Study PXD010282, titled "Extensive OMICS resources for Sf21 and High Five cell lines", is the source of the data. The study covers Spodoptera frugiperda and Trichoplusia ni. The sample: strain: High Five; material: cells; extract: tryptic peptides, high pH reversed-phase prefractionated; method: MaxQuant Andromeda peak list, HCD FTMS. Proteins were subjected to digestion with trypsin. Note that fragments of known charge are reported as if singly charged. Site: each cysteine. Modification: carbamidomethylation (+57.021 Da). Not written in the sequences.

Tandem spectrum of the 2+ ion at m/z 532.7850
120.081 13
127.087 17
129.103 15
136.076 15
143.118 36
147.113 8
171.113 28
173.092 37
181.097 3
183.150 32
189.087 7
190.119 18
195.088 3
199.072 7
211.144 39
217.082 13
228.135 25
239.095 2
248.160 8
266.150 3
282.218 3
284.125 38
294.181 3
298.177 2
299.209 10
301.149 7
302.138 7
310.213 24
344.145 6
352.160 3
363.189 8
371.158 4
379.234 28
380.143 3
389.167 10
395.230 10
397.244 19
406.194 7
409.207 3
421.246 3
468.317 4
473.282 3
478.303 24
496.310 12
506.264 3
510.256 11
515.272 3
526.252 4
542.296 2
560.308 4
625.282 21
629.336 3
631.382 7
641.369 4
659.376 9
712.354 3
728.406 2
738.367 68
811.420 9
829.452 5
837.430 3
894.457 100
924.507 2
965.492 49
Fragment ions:
147.113: y1 +K
248.160: y2 +T
395.230: y3 +F
510.256: y4 +D
625.282: y5 +D
738.367: y6 +I
837.430: y7 +V
894.457: y8 +G
965.492: y9 +A
171.113: b2 +VA
228.135: b3 +G
129.103: y1-H2O
143.118: a2
344.145: int(IDD)
120.081: immonium F
Possible sequences: {"VAGVIDDFTK": "very high, 99%"}
Mass error: +0.4 ppm
Explained intensity: 46%
Bond coverage: 9 of 9
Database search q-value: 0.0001
Observed mass: 1063.555 Da
Residues whose order the peaks leave open: none